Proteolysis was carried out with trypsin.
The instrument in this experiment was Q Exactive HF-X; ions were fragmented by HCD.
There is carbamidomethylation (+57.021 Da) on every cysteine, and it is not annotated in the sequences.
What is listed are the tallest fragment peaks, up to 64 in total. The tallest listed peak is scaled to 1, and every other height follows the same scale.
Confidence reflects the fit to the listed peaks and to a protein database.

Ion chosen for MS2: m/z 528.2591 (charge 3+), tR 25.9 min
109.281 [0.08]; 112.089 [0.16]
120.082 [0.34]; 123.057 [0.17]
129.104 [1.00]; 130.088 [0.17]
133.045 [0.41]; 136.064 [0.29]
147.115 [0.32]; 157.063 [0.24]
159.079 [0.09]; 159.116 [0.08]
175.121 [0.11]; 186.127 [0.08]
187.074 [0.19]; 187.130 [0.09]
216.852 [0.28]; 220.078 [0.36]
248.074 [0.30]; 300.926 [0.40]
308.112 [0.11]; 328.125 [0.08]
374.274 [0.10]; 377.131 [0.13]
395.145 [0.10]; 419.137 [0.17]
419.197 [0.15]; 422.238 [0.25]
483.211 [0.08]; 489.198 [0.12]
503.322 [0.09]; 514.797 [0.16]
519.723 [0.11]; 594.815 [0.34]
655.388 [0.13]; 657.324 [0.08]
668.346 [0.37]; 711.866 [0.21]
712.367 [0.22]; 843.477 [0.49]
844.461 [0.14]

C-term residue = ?
Lysine [K].

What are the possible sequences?
CSFCGKPQDEVKK (confidence 99%)

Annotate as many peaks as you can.
120.082,imm F
129.104,y1-H2O
130.088,y1-NH3
133.045,a1
147.115,y1
186.127,int. GK
220.078,a2
248.074,b2
308.112,int. FC
377.131,b3-H2O
395.145,b3
422.238,y7^2+
483.211,b8^2+
503.322,y4
514.797,y9^2+
594.815,y10^2+
668.346,y11^2+
711.866,y12^2+
712.367,y12^2+ isotope
843.477,y7

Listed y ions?
y1, y4, y7, y9, y10, y11 and y12.

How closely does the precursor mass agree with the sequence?
Taking 528.2499 as the calculated m/z, the error equals +17.4 ppm.

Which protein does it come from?
ATP-dependent Clp protease ATP-binding subunit ClpX (clpX, A0A1D2K6L5, Brochothrix thermosphacta), residues 12 to 24.